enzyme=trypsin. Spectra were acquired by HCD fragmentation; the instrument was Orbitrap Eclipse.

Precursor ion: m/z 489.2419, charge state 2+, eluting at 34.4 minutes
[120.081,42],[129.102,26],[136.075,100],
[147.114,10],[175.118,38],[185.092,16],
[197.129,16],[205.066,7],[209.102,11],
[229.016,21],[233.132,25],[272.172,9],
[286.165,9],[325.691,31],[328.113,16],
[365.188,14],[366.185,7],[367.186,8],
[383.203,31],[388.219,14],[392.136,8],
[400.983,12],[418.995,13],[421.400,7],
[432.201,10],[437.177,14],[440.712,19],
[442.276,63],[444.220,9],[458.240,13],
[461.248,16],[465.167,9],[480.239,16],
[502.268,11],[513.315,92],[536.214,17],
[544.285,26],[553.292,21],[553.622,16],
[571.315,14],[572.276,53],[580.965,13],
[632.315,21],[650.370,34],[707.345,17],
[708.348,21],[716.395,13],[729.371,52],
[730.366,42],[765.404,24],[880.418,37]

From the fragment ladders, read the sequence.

The precursor appears at m/z 489.2419 with charge 2+; its neutral mass is 976.469 Da.

From the C-terminus, the y series, with water plus one proton (19.018) as its origin:
y1 175.118: +156.100 = R
y 442.276: +267.158 = a gap, not read here
y 513.315: +71.039 = A
y 650.370: +137.055 = H
y 765.404: +115.034 = D
y 880.418: +115.014 = D
MH+ minus the last y ion: 97.06 = P

From a start of one proton (1.007), the b ions read from the N-terminal end:
b 328.113: +327.106 = a gap, not read here
b 465.167: +137.054 = H
b 536.214: +71.047 = A

Together the steps give PDDHA<gap 267.158>R, with each open stretch written as its mass.

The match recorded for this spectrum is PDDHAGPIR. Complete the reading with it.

GPI accounts for the 267.158 gap (calc. 267.158).
Peptide mass: 976.473 Da (calculated).

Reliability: 0.99
Ions assigned: {"y1": 175.118, "a2": 185.092, "y6^2": 325.691, "b3": 328.113, "y7^2": 383.203, "y8-NH3^2": 432.201, "a4": 437.177, "y8^2": 440.712, "y4": 442.276, "b4": 465.167, "precursor-H2O^2": 480.239, "y5": 513.315, "b5": 536.214, "y6": 650.370, "y7": 765.404, "y8": 880.418}